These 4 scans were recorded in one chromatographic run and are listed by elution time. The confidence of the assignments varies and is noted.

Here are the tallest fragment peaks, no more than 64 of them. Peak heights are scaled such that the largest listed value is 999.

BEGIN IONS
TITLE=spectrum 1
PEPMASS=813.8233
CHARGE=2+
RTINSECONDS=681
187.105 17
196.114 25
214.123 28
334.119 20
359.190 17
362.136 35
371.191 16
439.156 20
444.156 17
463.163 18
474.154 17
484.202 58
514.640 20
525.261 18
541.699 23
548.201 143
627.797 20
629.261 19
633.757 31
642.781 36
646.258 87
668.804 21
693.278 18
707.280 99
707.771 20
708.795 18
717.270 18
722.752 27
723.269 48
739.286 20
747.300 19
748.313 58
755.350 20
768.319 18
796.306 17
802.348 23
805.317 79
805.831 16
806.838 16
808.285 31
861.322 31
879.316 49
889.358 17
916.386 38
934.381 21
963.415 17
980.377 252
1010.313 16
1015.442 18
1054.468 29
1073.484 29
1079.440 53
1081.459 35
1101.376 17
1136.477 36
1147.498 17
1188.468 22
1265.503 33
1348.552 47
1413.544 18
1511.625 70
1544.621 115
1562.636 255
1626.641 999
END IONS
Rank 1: DVM(+15.99)EGVTADDHM(+31.99)MK, 35% or DVM(+15.99)EGVTADDHMM(+31.99)K, 35% or anything else, 30%
Precursor neutral mass: 1625.632 Da
Annotation (first sequence): 693.278 y5, 808.285 y6 +D, 980.377 y8 +TA, 1079.440 y9 +V, 1136.477 y10 +G, 1265.503 y11 +E, 1511.625 y13 +VM(+15.99), 362.136 b3 +DVM(+15.99), 548.201 b5 +EG, 748.313 b7 +VT, 934.381 b9 +AD, 861.322 y7-H2O, 1348.552 y12-CH4SO, 747.300 y13-H2O 2+, 484.202 b5-CH4SO, 629.261 b6-H2O, 755.350 b8-CH4SO, 916.386 b9-H2O, 187.105 a2, 805.317 precursor-NH3 2+, 1626.641 precursor, 439.156 int. ADDH

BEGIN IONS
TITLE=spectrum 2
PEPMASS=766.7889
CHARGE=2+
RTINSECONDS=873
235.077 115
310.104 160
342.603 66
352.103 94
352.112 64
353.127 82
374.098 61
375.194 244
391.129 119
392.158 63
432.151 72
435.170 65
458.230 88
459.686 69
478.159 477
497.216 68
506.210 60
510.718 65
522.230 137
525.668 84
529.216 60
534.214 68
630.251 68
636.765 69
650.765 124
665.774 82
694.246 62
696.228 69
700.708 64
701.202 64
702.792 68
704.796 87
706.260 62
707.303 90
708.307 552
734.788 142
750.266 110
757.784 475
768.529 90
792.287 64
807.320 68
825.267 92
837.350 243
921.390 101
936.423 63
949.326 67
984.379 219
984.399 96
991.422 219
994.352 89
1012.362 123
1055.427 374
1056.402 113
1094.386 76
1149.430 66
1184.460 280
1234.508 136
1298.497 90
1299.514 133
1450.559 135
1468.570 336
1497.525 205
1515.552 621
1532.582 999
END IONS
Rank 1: SM(+15.99)NEAM(+31.99)EWMNNK, 20% or SM(+15.99)NEAMEWM(+31.99)NNK, 10% or SMNEAM(+31.99)EWM(+15.99)NNK, 5% or anything else, 65%
Precursor neutral mass: 1531.563 Da
Annotation (first sequence): 375.194 y3 +NNK, 984.399 y7, 1055.427 y8 +A, 1184.460 y9 +E, 1298.497 y10 +N, 235.077 b2 +SM(+15.99), 478.159 b4 +NE, 1094.386 b9-CH4SO, 757.784 precursor-H2O 2+, 1532.582 precursor, 391.129 int. M(+15.99)NE

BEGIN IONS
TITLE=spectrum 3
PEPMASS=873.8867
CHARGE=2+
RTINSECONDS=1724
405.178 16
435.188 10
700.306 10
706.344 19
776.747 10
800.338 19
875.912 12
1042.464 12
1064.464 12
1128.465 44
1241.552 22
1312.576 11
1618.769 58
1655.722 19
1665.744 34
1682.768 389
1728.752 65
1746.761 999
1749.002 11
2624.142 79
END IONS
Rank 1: M(+15.99)SLSALSEM(+31.99)ARDEMK, 25% or M(+15.99)SLSALSEMARDEM(+31.99)K, 15% or anything else, 60%
Precursor neutral mass: 1745.759 Da
Annotation (first sequence): 1128.465 y9, 1241.552 y10 +L, 1312.576 y11 +A, 700.306 y12 2+ +S, 435.188 b4, 706.344 b7 +ALS, 1746.761 precursor

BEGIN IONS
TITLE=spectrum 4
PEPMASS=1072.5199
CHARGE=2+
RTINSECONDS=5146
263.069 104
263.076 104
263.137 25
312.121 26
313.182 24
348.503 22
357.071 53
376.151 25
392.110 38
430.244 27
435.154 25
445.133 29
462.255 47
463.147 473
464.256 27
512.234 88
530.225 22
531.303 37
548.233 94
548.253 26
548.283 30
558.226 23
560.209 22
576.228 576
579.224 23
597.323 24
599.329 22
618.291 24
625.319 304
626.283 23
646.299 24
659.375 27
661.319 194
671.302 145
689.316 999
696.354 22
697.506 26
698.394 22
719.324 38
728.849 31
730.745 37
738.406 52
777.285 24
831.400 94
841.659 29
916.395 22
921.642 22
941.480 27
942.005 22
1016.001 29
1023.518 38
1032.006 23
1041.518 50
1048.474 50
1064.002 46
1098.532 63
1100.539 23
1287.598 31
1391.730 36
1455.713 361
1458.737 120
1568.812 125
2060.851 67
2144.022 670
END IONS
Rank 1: DM(+15.99)EALLPLM(+31.99)NMVIYSIDK, 25% or DM(+15.99)EALLPLMNM(+31.99)VIYSIDK, 15% or anything else, 60%
Precursor neutral mass: 2143.025 Da
Annotation (first sequence): 462.255 y4, 625.319 y5 +Y, 738.406 y6 +I, 1455.713 y12, 1568.812 y13 +L, 941.480 y16 2+ +EAL, 263.069 b2 +DM(+15.99), 392.110 b3 +E, 463.147 b4 +A, 576.228 b5 +L, 689.316 b6 +L, 445.133 b4-H2O, 512.234 b5-CH4SO, 558.226 b5-H2O, 671.302 b6-H2O, 435.154 a4, 548.233 a5, 661.319 a6, 1064.002 precursor-NH3 2+, 2144.022 precursor

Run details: The sample is from Bos taurus. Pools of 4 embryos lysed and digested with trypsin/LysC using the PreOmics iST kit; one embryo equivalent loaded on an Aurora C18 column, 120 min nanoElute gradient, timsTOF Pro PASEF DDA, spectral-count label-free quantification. Recorded for this sample: material: pool of 4 embryos; time: blastocyst. Proteolytic enzyme: trypsin. Recorded on timsTOF.